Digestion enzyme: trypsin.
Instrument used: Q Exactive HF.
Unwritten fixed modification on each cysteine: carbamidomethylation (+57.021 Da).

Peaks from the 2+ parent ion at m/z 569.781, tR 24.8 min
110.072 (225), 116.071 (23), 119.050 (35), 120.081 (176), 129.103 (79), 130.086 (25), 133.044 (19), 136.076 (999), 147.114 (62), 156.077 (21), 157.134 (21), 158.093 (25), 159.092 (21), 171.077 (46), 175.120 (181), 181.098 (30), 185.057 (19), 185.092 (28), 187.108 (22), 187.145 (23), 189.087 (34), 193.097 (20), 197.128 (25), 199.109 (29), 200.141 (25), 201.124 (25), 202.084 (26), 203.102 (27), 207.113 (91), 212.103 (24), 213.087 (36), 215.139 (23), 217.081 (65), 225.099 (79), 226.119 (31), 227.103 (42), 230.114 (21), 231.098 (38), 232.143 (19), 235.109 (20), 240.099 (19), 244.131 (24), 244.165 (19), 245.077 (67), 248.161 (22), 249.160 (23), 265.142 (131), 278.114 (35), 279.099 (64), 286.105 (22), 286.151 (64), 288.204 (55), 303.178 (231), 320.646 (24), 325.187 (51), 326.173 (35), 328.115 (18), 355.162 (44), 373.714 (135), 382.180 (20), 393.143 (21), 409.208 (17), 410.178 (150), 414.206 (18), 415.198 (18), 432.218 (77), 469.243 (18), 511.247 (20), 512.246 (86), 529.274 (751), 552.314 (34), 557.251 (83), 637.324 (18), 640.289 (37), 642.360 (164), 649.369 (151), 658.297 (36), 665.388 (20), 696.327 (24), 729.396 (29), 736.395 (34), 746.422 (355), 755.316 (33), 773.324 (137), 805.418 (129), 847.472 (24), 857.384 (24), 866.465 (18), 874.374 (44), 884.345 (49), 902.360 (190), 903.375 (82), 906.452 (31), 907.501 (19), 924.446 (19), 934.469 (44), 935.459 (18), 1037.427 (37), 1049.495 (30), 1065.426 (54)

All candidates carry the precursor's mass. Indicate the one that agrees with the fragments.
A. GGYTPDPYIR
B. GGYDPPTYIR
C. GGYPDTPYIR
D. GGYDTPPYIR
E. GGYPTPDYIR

Candidate B, GGYDPPTYIR.

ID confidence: confident, 99%
Marked peaks:
Imm-Y	136.076
y1-NH3	158.093
y1	175.120
b3	278.114
y2	288.204
y5++	325.187
y6++	373.714
b4	393.143
y4	552.314
y5	649.369
y6-NH3	729.396
y6	746.422
Apparently also in the isolation window: HSGQFTDEYLPEQR [z=3] - b2 225.099, y2 303.178, b4 410.178, y3 432.218, y4 529.274, b5 557.251, y5 642.360, b6 658.297, b7 773.324, y6 805.418, b8 902.360, y7 934.469, y8 1049.495, b9 1065.426